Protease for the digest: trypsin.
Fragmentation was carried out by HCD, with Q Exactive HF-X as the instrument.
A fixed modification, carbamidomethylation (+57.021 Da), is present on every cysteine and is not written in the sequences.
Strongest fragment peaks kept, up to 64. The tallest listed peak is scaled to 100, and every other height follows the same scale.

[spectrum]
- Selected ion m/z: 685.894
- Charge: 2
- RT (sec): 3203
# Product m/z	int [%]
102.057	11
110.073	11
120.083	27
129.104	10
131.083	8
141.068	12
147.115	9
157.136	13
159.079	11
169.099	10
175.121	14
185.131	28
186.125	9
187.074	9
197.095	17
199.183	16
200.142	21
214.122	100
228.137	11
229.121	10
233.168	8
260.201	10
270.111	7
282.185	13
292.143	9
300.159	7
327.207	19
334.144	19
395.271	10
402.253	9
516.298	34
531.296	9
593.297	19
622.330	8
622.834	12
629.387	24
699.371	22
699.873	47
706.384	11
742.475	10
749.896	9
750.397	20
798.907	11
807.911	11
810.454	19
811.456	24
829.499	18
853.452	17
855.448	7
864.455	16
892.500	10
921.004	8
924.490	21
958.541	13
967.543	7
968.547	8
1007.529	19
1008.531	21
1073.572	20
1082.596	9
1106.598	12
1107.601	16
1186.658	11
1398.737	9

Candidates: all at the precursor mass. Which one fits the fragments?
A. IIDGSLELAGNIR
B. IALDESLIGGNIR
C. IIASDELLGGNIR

Candidate B: IALDESLIGGNIR. b and y ions that find a matching peak: 2 for A, 8 for B and 4 for C.

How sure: very high
Marked peaks: E immonium 102.057; a2 157.136; y1 175.121; b2 185.131; y3 402.253; y5 516.298; y6 629.387; y8 829.499; y9 958.541; y10 1073.572; y11 1186.658
Likely co-fragmented peptide: GEFIAFIGTSGSGK, charge 2, m/z 685.86; its peaks: y1 147.115; b2 187.074; b3 334.144; y7 593.297; y8 706.384; y9 853.452; y10 924.490